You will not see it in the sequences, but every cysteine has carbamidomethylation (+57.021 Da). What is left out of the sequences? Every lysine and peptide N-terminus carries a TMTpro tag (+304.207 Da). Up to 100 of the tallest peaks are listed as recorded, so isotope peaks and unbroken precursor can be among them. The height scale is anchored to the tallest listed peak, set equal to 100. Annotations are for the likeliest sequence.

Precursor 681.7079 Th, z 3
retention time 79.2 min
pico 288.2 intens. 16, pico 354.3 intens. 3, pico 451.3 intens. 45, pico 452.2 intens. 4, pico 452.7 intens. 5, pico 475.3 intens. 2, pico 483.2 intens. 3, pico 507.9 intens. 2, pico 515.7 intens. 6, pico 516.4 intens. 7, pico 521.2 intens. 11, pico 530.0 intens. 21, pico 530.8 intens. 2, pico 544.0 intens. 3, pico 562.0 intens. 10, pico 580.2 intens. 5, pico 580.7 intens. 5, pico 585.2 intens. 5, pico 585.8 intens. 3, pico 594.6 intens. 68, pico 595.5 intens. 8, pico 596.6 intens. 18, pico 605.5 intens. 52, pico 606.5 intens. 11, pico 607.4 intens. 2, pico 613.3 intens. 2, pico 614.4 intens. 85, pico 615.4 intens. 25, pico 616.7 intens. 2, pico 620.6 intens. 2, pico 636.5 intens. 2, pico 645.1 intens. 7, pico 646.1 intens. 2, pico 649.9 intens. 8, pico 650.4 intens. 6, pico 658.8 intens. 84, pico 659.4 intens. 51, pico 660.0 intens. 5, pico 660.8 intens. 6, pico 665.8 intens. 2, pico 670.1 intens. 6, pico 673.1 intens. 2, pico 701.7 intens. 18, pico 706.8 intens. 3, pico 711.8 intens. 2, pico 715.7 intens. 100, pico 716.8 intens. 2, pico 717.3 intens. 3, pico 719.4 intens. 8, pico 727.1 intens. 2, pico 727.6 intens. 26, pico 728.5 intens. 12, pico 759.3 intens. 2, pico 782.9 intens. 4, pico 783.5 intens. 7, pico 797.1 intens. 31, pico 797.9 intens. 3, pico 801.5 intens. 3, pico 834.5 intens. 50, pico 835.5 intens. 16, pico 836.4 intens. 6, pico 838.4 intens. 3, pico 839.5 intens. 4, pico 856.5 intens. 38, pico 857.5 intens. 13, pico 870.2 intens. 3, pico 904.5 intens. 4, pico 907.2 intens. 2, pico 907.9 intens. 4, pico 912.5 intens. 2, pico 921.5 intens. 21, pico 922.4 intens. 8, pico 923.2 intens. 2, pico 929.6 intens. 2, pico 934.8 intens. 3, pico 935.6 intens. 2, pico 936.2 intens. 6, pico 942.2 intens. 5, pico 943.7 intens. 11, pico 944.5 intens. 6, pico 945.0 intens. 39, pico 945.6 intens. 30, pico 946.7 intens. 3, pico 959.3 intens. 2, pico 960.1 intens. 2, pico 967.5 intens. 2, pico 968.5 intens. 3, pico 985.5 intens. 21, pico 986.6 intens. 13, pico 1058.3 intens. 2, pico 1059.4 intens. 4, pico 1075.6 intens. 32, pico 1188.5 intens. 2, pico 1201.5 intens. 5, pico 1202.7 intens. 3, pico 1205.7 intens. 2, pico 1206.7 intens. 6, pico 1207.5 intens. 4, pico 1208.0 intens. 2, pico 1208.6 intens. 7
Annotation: 451.3 -> y1, 475.3 -> b2, 521.2 -> b7-H2O++ or b7-NH3++, 530.0 -> b7++, 562.0 -> y6++, 594.6 -> b8++, 605.5 -> y7++, 614.4 -> y2, 615.4 -> y2 iso1, 649.9 -> b9-H2O++, 658.8 -> b9++, 715.7 -> b10++, 727.6 -> y3, 728.5 -> y3 iso1, 797.1 -> b11++, 834.5 -> b5, 835.5 -> b5 iso1, 839.5 -> y4-NH3, 856.5 -> y4, 857.5 -> y4 iso1, 921.5 -> b6, 922.4 -> b6 iso1, 968.5 -> y5-NH3, 985.5 -> y5, 986.6 -> y5 iso1
Match: GLMLDSHEELYK (0.99)
Theoretical neutral mass: 2042.1004 Da; Intensity explained: 62%; Bonds covered: 8 of 11; Source protein: Cytoplasmic dynein 1 heavy chain 1 (Dync1h1, Q9JHU4); Location: 3039-3050; Precursor neutral mass: 2042.102 Da; Peptide ends: one end was not made by the enzyme

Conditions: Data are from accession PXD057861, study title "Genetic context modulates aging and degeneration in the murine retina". Species: Mus musculus. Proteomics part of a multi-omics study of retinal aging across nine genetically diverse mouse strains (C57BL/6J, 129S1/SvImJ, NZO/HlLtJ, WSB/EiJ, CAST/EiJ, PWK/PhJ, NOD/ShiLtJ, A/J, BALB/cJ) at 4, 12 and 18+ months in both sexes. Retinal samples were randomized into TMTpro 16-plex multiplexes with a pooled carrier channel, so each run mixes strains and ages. Sample conditions: material: retina; mixed conditions: nine mouse strains at 4, 12 and 18 months, both sexes, plus pooled carrier channel. The proteins were cleaved with trypsin. Fragment spectra were generated by CID and measured on Orbitrap Eclipse. Fragment m/z values are accurate only to about 0.5.